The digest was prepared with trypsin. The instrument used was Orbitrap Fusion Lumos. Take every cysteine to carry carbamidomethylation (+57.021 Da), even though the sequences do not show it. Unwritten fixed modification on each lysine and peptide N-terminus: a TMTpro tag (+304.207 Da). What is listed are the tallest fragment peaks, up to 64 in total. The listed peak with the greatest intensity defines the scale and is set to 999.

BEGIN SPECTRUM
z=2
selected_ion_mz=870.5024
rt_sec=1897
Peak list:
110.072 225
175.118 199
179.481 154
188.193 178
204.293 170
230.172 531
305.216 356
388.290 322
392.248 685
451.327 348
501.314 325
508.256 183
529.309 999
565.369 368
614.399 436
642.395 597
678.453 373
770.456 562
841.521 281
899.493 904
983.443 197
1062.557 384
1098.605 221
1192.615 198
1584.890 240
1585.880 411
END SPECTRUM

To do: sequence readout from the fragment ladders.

At charge 2+, a precursor m/z of 870.5024 gives a neutral mass of 1738.990 Da.

y ions in order from the C-terminus, measured from water plus a proton (19.018):
y1 451.327: +432.309 = K(+304.21)
y2 565.369: +114.042 = N
y3 678.453: +113.084 = L/I
y4 841.521: +163.068 = Y
y6 1098.605: +257.084 = a gap that fits C(+57.02) + P, or E + Q (order open)
Intact peptide (MH+) less the final y ion: 641.39 = an unread stretch

b-ion series, N-terminus onward, starting at 1.007 (a proton):
b1 392.248: +391.241 = S with the terminal +304.21
b2 529.309: +137.061 = H
b3 642.395: +113.086 = L/I
b4 770.456: +128.061 = Q
b5 899.493: +129.037 = E
b6 1062.557: +163.064 = Y
The last b ion falls 659.43 short of MH+ minus water, which corresponds to an unread stretch

For the matched peptide, SHLQEYLNK, the calculated mass is 1738.986 Da. The steps do not tell L from I, so the letters chosen there are not shown by the ladders.

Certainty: 0.99
Peaks accounted for:
* 451.327 = y1
* 565.369 = y2
* 678.453 = y3
* 841.521 = y4
* 1098.605 = y6
* 392.248 = b1
* 529.309 = b2
* 642.395 = b3
* 770.456 = b4
* 899.493 = b5
* 1062.557 = b6
* 501.314 = a2
* 614.399 = a3
* 508.256 = HLQE internal
* 110.072 = immonium H
* 305.216 = cleaved tag